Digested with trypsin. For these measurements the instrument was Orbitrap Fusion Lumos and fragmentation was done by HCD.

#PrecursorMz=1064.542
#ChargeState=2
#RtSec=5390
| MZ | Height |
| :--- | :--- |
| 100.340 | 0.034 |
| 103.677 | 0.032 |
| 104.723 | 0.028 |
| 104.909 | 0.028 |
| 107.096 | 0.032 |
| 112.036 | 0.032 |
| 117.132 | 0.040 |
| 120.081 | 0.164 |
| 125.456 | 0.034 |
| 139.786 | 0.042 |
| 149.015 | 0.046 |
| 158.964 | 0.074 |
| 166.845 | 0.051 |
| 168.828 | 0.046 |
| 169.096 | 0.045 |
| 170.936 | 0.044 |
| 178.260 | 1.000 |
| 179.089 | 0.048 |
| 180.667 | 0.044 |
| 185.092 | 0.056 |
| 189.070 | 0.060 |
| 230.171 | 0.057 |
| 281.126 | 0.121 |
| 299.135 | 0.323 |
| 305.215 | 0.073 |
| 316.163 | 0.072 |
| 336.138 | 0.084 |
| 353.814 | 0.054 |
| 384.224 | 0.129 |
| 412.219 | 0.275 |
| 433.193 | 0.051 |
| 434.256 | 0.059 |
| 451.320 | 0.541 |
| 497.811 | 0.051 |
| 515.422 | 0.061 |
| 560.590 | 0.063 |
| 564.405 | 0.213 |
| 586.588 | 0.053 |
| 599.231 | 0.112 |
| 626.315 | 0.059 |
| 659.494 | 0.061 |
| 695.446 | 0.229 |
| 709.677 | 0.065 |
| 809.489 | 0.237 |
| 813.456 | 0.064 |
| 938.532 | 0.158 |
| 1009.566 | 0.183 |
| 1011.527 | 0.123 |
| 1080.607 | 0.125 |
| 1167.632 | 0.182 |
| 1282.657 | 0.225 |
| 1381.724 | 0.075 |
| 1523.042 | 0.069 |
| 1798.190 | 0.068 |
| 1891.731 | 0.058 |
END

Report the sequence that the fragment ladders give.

A precursor at m/z 1064.542 with charge 2+ means a neutral mass of 2127.069 Da.

y ions in order from the C-terminus, measured from water plus a proton (19.018):
y1 451.320: +432.302 = K(+304.21)
y2 564.405: +113.085 = L/I
y3 695.446: +131.041 = M
y4 809.489: +114.043 = N
y5 938.532: +129.043 = E
y6 1009.566: +71.034 = A
y7 1080.607: +71.041 = A
y8 1167.632: +87.025 = S
y9 1282.657: +115.025 = D
y10 1381.724: +99.067 = V
Beyond the last y ion, up to the whole peptide (MH+): 746.35 = an open gap

Series: b; read from: N-terminus; start: a proton (1.007):
b2 189.070: +188.063 = perhaps G + M, or S + T (order unknown)
b3 336.138: +147.068 = F
b4 433.193: +97.055 = P

From b 433.193, y 1381.724 and the neutral mass: 314.17 = an open gap

Combined: {188.063}FP{314.17}VDSAAENMLK[TMTpro]. These steps give only the mass of each gap. Mass does not tell L from I, so L stands for either.

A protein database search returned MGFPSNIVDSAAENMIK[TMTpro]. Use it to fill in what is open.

The gap of 188.063 is MG, calculated 188.062.
The gap of 314.17 is SNI, calculated 314.159.
Calculated mass 2127.067 Da; observed 2127.069 Da.

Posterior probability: 99%
Matched peaks: 451.320 [y1], 564.405 [y2], 695.446 [y3], 809.489 [y4], 938.532 [y5], 1009.566 [y6], 1080.607 [y7], 1167.632 [y8], 1282.657 [y9], 1381.724 [y10], 189.070 [b2], 336.138 [b3], 433.193 [b4], 281.126 [internal PSN-H2O], 299.135 [internal PSN], 412.219 [internal PSNI], 626.315 [internal PSNIVD], 120.081 [Imm-F], 305.215 [tag ion]